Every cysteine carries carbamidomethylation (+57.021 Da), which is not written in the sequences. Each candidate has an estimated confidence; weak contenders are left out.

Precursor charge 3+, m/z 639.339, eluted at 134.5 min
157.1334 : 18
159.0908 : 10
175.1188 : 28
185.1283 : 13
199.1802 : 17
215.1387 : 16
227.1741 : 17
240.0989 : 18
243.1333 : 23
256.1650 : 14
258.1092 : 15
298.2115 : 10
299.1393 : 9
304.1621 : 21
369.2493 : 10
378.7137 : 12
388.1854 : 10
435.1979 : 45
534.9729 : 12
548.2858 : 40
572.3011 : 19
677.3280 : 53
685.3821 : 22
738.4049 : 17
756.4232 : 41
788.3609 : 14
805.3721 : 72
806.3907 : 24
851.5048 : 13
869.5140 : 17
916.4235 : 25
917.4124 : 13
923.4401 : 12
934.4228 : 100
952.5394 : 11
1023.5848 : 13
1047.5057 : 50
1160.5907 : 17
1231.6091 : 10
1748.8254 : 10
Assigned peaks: 934.4228 [y7], 805.3721 [y6], 677.3280 [y5], 1047.5057 [y8], 435.1979 [y3], 756.4232 [b8], 548.2858 [y4], 175.1188 [y1], 916.4235 [y7-H2O], 243.1333 [LE internal], 685.3821 [b7], 304.1621 [y2], 572.3011 [b6], 157.1334 [AL-CO internal], 240.0989 [EQ-H2O internal], 1160.5907 [y9], 738.4049 [b8-H2O], 199.1802 [LL-CO internal], 227.1741 [LL internal], 869.5140 [b9], 215.1387 [LE-CO internal], 258.1092 [EQ internal], 788.3609 [y6-NH3], 256.1650 [AAL internal], 185.1283 [AL internal], 851.5048 [b9-H2O], 917.4124 [y7-NH3], 298.2115 [ALL internal], 388.1854 [b4], 369.2493 [AALL internal], 299.1393 [b3-H2O]
Proposed sequence: TSQAALLALLEQELMER (99%)
Calculated monoisotopic mass: 1915.0085 Da
Explained intensity: 87%
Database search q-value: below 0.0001
Measured neutral mass: 1914.995 Da
Residues whose order the peaks leave open: T1-A4, A5-L6

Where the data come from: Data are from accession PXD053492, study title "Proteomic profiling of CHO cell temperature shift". Sample species: Cricetulus griseus. Sample details: strain: CHO-K1 (monoclonal antibody producing); material: cells; medium: SFM-II; treatment: temperature shift to 31 °C. Cleavage enzyme: trypsin. Instrument and fragmentation method: Orbitrap Eclipse, HCD.